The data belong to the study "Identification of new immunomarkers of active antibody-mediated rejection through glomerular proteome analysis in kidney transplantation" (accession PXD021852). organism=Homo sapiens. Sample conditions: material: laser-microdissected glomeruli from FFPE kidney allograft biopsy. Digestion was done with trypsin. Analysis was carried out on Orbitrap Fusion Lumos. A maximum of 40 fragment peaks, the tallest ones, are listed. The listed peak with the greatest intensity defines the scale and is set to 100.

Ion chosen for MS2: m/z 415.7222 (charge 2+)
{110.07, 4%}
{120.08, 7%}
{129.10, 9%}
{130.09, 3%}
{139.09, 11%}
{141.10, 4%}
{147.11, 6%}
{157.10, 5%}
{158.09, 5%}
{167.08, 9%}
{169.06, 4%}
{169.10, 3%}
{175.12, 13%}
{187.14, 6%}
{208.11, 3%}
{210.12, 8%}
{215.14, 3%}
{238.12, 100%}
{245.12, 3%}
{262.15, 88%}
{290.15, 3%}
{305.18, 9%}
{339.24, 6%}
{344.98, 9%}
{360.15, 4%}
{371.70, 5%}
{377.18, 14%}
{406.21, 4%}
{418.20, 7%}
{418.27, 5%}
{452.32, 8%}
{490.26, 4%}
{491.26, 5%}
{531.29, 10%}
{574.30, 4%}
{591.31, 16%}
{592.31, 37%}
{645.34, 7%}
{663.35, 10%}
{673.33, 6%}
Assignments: -
Proposed peptides: no confident match
Observed mass: 829.430 Da